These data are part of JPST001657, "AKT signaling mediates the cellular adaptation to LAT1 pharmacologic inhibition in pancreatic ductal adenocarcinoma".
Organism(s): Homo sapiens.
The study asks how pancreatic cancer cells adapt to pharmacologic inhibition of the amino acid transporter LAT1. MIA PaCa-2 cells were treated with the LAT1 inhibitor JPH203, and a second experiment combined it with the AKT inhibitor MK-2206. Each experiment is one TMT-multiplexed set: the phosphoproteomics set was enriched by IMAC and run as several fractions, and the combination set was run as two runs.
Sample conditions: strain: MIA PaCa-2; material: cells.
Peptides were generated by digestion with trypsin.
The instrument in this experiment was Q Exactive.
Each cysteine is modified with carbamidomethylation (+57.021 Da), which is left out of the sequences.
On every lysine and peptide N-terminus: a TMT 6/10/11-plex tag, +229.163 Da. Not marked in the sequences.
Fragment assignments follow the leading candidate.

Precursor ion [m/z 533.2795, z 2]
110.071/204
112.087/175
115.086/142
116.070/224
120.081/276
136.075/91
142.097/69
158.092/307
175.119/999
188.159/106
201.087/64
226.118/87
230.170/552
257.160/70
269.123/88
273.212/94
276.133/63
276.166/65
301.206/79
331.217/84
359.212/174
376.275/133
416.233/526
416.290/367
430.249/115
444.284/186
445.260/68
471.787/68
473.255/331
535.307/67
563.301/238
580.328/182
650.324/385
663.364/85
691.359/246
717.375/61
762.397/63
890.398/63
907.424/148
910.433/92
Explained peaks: 112.087 Imm-R-NH3; 120.081 Imm-F; 158.092 y1-NH3; 175.119 y1; 201.087 int(AE); 230.170 intact tag; 273.212 a1; 276.133 int(FQ); 301.206 b1; 416.233 b2; 535.307 a3; 563.301 b3; 650.324 y5; 663.364 a4; 691.359 b4; 762.397 b5
Top candidate: ADFQAER [0.99]
Mods: only the fixed ones
Molecular formula: C43[13C]4H73N12[15N]O15
Calculated monoisotopic mass: 1064.5454 Da
Precursor error: -0.9 ppm
Organism: Homo sapiens
Order not shown by the fragments: none